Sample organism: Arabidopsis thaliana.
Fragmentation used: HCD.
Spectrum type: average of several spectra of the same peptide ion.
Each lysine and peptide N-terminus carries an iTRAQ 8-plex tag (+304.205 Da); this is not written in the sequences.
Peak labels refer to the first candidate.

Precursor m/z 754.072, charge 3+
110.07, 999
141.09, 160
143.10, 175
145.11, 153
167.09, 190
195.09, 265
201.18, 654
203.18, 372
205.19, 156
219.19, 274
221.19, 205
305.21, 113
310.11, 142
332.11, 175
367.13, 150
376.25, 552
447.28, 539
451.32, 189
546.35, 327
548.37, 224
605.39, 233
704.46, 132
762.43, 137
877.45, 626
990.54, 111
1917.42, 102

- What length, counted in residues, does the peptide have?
  Residues: 17.

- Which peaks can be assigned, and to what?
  [(451.32, "y1"), (548.37, "y2"), (605.39, "y3"), (704.46, "y4"), (376.25, "b1"), (447.28, "b2"), (546.35, "b3"), (762.43, "b5"), (877.45, "b6"), (990.54, "b7"), (167.09, "GH-28 internal"), (195.09, "GH internal"), (310.11, "HGD internal"), (332.11, "TDD internal"), (367.13, "GHGD internal"), (110.07, "immonium H"), (305.21, "whole tag")]

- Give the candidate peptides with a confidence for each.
  AAVTDDIAEGHGDVGPK - firm

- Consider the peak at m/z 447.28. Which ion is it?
  What appears at m/z 447.28 is b2, namely the first 2 residues (AA), charge 1+.

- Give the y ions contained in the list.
  y1, y2, y3 and y4.